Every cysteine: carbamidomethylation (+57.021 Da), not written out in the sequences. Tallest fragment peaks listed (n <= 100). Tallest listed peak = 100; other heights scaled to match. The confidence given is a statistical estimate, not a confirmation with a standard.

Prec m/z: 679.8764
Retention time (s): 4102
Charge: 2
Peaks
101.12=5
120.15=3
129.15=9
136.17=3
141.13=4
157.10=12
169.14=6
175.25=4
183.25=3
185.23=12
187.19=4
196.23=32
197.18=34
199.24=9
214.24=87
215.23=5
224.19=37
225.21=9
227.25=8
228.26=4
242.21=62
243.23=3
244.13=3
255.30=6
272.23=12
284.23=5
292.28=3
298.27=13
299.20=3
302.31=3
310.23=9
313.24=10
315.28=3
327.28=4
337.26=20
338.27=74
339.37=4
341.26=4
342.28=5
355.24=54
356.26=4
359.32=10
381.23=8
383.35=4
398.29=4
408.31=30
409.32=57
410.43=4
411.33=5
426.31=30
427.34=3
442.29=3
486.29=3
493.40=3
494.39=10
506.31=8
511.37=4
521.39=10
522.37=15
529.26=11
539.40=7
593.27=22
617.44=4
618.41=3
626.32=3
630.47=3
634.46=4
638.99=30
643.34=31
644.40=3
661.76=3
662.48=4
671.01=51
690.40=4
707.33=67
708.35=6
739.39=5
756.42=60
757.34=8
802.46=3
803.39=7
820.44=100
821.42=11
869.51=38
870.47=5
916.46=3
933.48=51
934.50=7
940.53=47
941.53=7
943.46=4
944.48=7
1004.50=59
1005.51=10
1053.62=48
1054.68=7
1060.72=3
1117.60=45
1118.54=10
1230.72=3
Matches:
  QLLAILNSM(ox)SPR (confidence 0.99)
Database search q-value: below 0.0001
Protein: Uncharacterized protein (SPN3US_0022, G5DEB5)
Location: 415-426
Precursor neutral mass: 1357.738 Da
Residues whose order the peaks leave open: none
Peaks accounted for:
ion	m/z
a1+	101.12
y1-H2O+	157.10
y1+	175.25
a2+	214.24
b2-H2O+	224.19
b2+	242.21
y2+	272.23
a3+	327.28
b3-H2O+	337.26
b3-NH3+	338.27
y3-H2O+	341.26
y3-NH3+	342.28
b3+	355.24
b3+ isotope	356.26
y3+	359.32
a4+	398.29
b4-H2O+	408.31
b4-NH3+	409.32
b4-NH3+ isotope	410.43
b4+	426.31
b4+ isotope	427.34
y4+	506.31
a5+	511.37
b5-H2O+	521.39
b5-NH3+	522.37
b5+	539.40
y5+	593.27
b6-H2O+	634.46
prec-H2O++	671.01
y6+	707.33
y6+ isotope	708.35
y7-H2O+	802.46
y7-NH3+	803.39
y7+	820.44
y7+ isotope	821.42
y8-NH3+	916.46
y8+	933.48
y8+ isotope	934.50
y9+	1004.50
y9+ isotope	1005.51
y10+	1117.60
y10+ isotope	1118.54
y11+	1230.72

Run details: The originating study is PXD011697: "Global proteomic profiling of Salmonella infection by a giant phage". Source species: Salmonella phage SPN3US. The sample: material: cells; medium: M9CA medium with glucose. Digestion: trypsin. Instrument of acquisition: Orbitrap Fusion Lumos. Fragment masses are of low resolution, good to about 0.5 m/z.